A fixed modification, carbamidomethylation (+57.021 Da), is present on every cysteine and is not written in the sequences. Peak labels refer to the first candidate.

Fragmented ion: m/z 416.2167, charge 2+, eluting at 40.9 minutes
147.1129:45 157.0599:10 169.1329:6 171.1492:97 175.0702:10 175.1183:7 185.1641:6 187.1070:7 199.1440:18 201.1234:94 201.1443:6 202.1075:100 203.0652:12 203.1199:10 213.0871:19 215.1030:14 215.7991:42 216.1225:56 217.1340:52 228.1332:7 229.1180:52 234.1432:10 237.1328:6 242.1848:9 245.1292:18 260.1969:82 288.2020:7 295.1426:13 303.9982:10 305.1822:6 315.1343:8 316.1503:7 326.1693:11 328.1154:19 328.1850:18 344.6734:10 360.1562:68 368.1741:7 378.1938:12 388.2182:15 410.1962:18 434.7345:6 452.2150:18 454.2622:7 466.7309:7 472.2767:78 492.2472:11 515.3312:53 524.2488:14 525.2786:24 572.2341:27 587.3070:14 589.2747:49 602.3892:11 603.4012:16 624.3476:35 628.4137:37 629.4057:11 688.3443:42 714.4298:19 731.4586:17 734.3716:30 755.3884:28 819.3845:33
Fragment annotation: 147.1129 y1 +K, 260.1969 y2 +L, 472.2767 y4 +PD, 587.3070 y5 +D, 734.3716 y6 +F, 245.1292 b2 +PF, 360.1562 b3 +D, 572.2341 b5 +PD, 242.1848 y2-H2O, 454.2622 y4-H2O, 217.1340 a2, 326.1693 int PDL, 328.1154 int DPD
Top hit: PFDPDLK
Confidence: good
Also possible: n/a
Modified residues: none; Monoisotopic mass: 830.4174 Da; Precursor mass error: +1.7 ppm; Share of listed intensity explained: 28%; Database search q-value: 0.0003; From protein: Alpha-2-antiplasmin (SERPINF2, P28800); Measured neutral mass: 830.419 Da; Order not fixed by the main ion series: P4-D5

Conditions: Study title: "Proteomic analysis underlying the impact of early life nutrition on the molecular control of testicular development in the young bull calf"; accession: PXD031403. The sample was taken from Bos taurus. Recorded for this sample: material: testes parenchyma. Enzyme: trypsin. Recorded with HCD fragmentation (instrument: Q Exactive).